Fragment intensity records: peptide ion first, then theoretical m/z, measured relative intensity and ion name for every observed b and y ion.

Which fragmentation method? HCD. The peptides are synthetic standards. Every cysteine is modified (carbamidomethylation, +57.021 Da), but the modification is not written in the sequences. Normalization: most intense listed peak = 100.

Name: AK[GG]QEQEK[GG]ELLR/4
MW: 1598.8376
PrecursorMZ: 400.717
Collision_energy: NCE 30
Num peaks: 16
157.595 1 b2++
175.119 31 y1+
201.147 1 y3++
286.145 2 b4++
288.203 38 y2+
314.182 11 b2+
386.737 5 y5++
401.287 100 y3+
442.241 13 b3+
451.259 1 y6++
530.330 48 y4+
571.283 3 b4+
699.342 1 b5+
772.468 6 y5+
901.510 5 y6+
1029.569 2 y7+

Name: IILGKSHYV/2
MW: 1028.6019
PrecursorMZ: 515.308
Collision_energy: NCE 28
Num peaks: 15
227.175 44 b2+
281.150 9 y2+
340.259 3 b3+
345.682 1 y6++
375.237 2 b7++
402.224 27 y7++
418.208 4 y3+
456.769 5 b8++
458.766 17 y8++
505.241 5 y4+
633.336 4 y5+
690.357 33 y6+
749.467 8 b7+
803.441 100 y7+
916.525 9 y8+

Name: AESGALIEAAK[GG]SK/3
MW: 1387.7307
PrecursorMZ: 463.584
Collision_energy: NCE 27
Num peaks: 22
147.113 4 y1+
201.087 37 b2+
234.145 17 y2+
274.164 4 y4++
288.119 3 b3+
309.682 6 y5++
345.140 4 b4+
374.203 2 y6++
416.178 17 b5+
430.745 5 y7++
476.283 33 y3+
487.287 3 y8++
529.262 42 b6+
547.320 53 y4+
551.317 1 y10++
594.833 6 y11++
618.357 84 y5+
642.346 14 b7+
747.400 100 y6+
771.388 7 b8+
860.484 32 y7+
973.568 5 y8+

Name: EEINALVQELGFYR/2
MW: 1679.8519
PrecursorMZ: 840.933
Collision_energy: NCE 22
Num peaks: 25
175.119 13 y1+
259.092 23 b2+
338.182 22 y2+
372.177 14 b3+
485.251 21 y3+
486.219 9 b4+
542.272 58 y4+
557.257 25 b5+
655.356 33 y5+
670.341 24 b6+
711.891 15 y12++
769.409 31 b7+
784.399 76 y6+
897.468 9 b8+
912.457 98 y7+
1011.526 100 y8+
1026.510 14 b9+
1124.610 56 y9+
1139.594 16 b10+
1195.647 27 y10+
1196.616 21 b11+
1309.690 33 y11+
1343.684 5 b12+
1422.774 5 y12+
1506.747 3 b13+

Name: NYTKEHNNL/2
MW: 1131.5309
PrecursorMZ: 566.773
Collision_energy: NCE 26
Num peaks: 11
246.145 15 y2+
278.114 36 b2+
428.220 14 y7++
444.204 23 b7++
501.225 46 b8++
509.751 21 y8++
626.289 15 y5+
754.384 23 y6+
773.358 10 b6+
855.432 100 y7+
887.401 12 b7+

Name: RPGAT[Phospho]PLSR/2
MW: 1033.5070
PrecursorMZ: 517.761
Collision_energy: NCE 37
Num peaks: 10
175.119 27 y1+
254.161 47 b2+
262.151 10 y2+
311.183 2 b3+
375.235 2 y3+
382.220 6 b4+
472.288 100 y4+
563.234 4 b5+
773.371 2 b7+
878.413 3 y8+

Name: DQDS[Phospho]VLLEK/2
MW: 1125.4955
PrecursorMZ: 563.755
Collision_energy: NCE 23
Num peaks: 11
147.113 35 y1+
244.093 65 b2+
276.155 45 y2+
359.120 15 b3+
389.239 58 y3+
502.324 32 y4+
506.242 24 y8++
601.392 8 y5+
768.390 24 y6+
883.417 100 y7+
980.397 10 b8+